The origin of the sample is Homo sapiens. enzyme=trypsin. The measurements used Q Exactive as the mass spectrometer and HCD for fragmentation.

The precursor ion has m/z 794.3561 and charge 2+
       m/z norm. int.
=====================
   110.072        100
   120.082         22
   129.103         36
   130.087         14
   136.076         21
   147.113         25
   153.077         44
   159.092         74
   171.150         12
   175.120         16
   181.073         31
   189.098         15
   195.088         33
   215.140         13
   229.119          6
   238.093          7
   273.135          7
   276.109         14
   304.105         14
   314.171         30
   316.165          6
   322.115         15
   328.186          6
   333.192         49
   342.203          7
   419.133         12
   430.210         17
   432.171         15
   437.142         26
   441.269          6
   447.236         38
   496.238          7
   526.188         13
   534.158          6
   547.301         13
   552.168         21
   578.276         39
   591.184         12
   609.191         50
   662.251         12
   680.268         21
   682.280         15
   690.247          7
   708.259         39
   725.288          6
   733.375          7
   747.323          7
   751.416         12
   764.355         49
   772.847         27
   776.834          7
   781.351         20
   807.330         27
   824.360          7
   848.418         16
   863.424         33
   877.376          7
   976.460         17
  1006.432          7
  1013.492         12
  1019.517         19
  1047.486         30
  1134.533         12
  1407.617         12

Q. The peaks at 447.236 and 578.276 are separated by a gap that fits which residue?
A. Gap 131.040: methionine (M), residue mass 131.040.

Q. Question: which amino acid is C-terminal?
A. Lysine, written K.

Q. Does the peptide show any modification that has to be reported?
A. Yes, as follows: carbamylation on the N-terminus.

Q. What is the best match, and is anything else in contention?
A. {"[+43.0058]-HGTDDGVVWMNWK": "good, 90%"}

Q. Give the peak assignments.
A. 110.072: immonium H | 129.103: y1-H2O | 130.087: y1-NH3 | 147.113: y1 | 153.077: a1 | 159.092: immonium W | 181.073: b1 | 238.093: b2 | 316.165: y2-NH3 | 333.192: y2 | 430.210: y3-NH3 | 432.171: WMN internal | 447.236: y3 | 578.276: y4 | 725.288: b7 | 747.323: y5-NH3 | 764.355: y5 | 824.360: b8 | 863.424: y6 | 1019.517: y8 | 1134.533: y9